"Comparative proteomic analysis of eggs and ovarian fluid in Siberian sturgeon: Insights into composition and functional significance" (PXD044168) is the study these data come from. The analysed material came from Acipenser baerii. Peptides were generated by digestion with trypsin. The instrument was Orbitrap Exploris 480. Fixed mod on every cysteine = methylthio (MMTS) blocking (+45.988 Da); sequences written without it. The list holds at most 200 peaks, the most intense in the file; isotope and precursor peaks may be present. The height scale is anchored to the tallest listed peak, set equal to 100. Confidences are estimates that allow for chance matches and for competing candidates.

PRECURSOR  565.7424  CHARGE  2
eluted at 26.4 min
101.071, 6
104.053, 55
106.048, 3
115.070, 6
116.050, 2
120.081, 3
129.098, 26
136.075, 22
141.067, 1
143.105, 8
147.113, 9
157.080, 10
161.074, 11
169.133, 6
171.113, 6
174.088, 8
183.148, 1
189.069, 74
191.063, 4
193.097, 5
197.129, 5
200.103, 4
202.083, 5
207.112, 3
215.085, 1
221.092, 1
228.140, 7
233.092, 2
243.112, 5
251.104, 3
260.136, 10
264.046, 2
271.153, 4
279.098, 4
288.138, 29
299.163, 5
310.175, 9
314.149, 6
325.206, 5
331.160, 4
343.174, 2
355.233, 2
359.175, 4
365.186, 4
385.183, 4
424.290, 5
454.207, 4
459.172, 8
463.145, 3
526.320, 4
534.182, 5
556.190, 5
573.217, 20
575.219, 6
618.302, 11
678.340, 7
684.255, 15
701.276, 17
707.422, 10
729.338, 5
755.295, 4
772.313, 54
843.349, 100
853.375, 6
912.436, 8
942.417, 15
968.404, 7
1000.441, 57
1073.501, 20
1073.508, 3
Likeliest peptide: MGVAAQNCYK (99%)
PTMs: only the fixed ones; Formula: C46H75N13O14S3; Error: -1.4 ppm; Share of listed intensity explained: 59%; Bonds covered: 8 of 9; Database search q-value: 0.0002; Precursor neutral mass: 1129.470 Da; Residues whose order the peaks leave open: M1-G2
Marked peaks: 101.07 is immonium Q, 104.05 is immonium M, 136.08 is immonium Y, 147.11 is y1+, 161.07 is a2+, 171.11 is VA internal, 189.07 is b2+, 200.10 is AQ internal, 264.05 is NC internal, 288.14 is b3+, 310.18 is y2+, 359.18 is b4+, 385.18 is AAQN internal, 459.17 is y3+, 463.15 is AQNC internal, 556.19 is y4-NH3+, 573.22 is y4+, 684.26 is y5-NH3+, 701.28 is y5+, 772.31 is y6+, 843.35 is y7+, 942.42 is y8+